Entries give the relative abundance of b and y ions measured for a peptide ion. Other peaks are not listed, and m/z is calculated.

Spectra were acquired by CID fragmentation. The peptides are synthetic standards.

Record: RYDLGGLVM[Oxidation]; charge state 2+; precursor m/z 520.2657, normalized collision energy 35
166.053: 270 <y1>; 265.122: 240 <y2>; 378.206: 30 <y3>; 388.208: 10 <b7^2+>; 435.227: 60 <y4>; 437.743: 70 <b8^2+>;
492.249: 60 <y5>; 548.283: 50 <b4>; 605.304: 60 <b5>; 662.326: 40 <b6>; 775.410: 360 <b7>; 874.478: 999 <b8>

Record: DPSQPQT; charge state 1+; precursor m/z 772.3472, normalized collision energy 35
300.119: 20 <b3>; 345.177: 999 <y3>; 428.178: 480 <b4>; 473.235: 60 <y4>; 525.230: 50 <b5>; 560.267: 30 <y5>;
653.289: 270 <b6>; 657.320: 60 <y6>

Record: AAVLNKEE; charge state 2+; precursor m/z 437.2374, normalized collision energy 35
143.081: 150 <b2>; 148.060: 170 <y1>; 242.150: 509 <b3>; 277.103: 30 <y2>; 316.666: 20 <y5^2+>; 355.234: 320 <b4>;
363.711: 80 <b7^2+>; 366.200: 879 <y6^2+>; 401.719: 40 <y7^2+>; 405.198: 120 <y3>; 469.277: 60 <b5>; 519.241: 819 <y4>;
597.372: 70 <b6>; 632.325: 999 <y5>; 726.414: 360 <b7>; 731.393: 599 <y6>; 802.430: 20 <y7>

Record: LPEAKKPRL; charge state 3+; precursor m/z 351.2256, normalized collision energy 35
334.211: 20 <b6^2+>; 356.745: 20 <y6^2+>; 385.256: 40 <y3>; 421.266: 80 <y7^2+>; 469.793: 999 <y8^2+>

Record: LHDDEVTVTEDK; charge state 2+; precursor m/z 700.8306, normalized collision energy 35
251.150: 240 <b2>; 262.140: 50 <y2>; 355.161: 10 <b6^2+>; 366.177: 100 <b3>; 391.182: 20 <y3>; 396.211: 30 <y7^2+>;
481.204: 60 <b4>; 492.230: 230 <y4>; 505.743: 20 <b9^2+>; 570.264: 30 <b10^2+>; 575.759: 20 <y10^2+>; 591.298: 70 <y5>;
610.247: 90 <b5>; 627.778: 40 <b11^2+>; 644.289: 999 <y11^2+>; 692.346: 210 <y6>; 709.315: 60 <b6>; 791.415: 100 <y7>;
810.363: 50 <b7>; 909.431: 160 <b8>; 920.457: 100 <y8>; 1010.479: 40 <b9>; 1035.484: 210 <y9>; 1139.521: 50 <b10>;
1150.511: 889 <y10>; 1254.548: 50 <b11>

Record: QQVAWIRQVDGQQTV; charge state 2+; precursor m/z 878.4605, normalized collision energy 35
257.124: 34 <b2>; 347.193: 170 <y3>; 356.193: 68 <b3>; 427.230: 57 <b4>; 441.751: 23 <b7^2+>; 475.251: 23 <y4>;
515.767: 79 <y9^2+>; 532.273: 204 <y5>; 613.309: 125 <b5>; 641.339: 45 <b11^2+>; 647.299: 295 <y6>; 665.349: 45 <y11^2+>;
700.868: 57 <y12^2+>; 705.368: 125 <b12^2+>; 726.393: 227 <b6>; 746.368: 136 <y7>; 750.402: 23 <y13^2+>; 769.397: 738 <b13^2+>;
814.431: 57 <y14^2+>; 819.921: 931 <b14^2+>; 882.494: 23 <b7>; 1010.553: 170 <b8>; 1030.528: 999 <y9>; 1109.621: 908 <b9>;
1143.612: 534 <y10>; 1224.648: 726 <b10>; 1281.670: 114 <b11>; 1329.691: 363 <y11>; 1400.728: 261 <y12>; 1409.728: 522 <b12>;
1499.797: 170 <y13>; 1537.787: 11 <b13>

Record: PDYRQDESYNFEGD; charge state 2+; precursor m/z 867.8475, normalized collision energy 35
320.109: 50 <y3>; 376.150: 10 <b3>; 452.693: 20 <b7^2+>; 467.177: 90 <y4>; 496.209: 30 <b8^2+>; 532.251: 90 <b4>;
577.741: 20 <b9^2+>; 581.220: 90 <y5>; 634.763: 290 <b10^2+>; 660.310: 60 <b5>; 680.276: 30 <y11^2+>; 708.297: 430 <b11^2+>;
744.284: 120 <y6>; 761.808: 190 <y12^2+>; 772.818: 999 <b12^2+>; 775.337: 300 <b6>; 801.329: 579 <b13^2+>; 819.321: 70 <y13^2+>;
831.316: 220 <y7>; 904.380: 380 <b7>; 960.358: 80 <y8>; 991.412: 180 <b8>; 1075.385: 30 <y9>; 1154.475: 480 <b9>;
1203.444: 50 <y10>; 1268.518: 300 <b10>; 1415.586: 240 <b11>; 1522.608: 40 <y12>

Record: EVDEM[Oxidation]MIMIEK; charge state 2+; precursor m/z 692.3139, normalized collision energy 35
229.118: 40 <b2>; 276.155: 310 <y2>; 344.145: 30 <b3>; 382.706: 10 <y6^2+>; 389.239: 350 <y3>; 456.224: 30 <y7^2+>;
473.188: 30 <b4>; 520.280: 999 <y4>; 520.745: 220 <y8^2+>; 578.258: 280 <y9^2+>; 620.223: 30 <b5>; 627.793: 40 <y10^2+>;
633.364: 280 <y5>; 751.264: 30 <b6>; 764.404: 290 <y6>; 864.348: 130 <b7>; 911.440: 240 <y7>; 995.388: 80 <b8>;
1040.483: 60 <y8>; 1108.472: 110 <b9>; 1155.509: 300 <y9>; 1237.515: 50 <b10>

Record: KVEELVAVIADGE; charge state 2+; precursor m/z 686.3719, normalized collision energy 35
205.082: 20 <y2>; 320.109: 70 <y3>; 357.213: 30 <b3>; 391.146: 160 <y4>; 434.761: 10 <b8^2+>; 486.256: 90 <b4>;
491.303: 30 <b9^2+>; 504.230: 829 <y5>; 526.821: 40 <b10^2+>; 584.335: 30 <b11^2+>; 599.340: 90 <b5>; 603.298: 120 <y6>;
612.845: 40 <b12^2+>; 674.336: 210 <y7>; 698.408: 300 <b6>; 769.445: 150 <b7>; 773.404: 60 <y8>; 868.514: 999 <b8>;
886.488: 20 <y9>; 981.598: 430 <b9>; 1015.531: 10 <y10>; 1052.635: 100 <b10>; 1167.662: 50 <b11>; 1224.683: 20 <b12>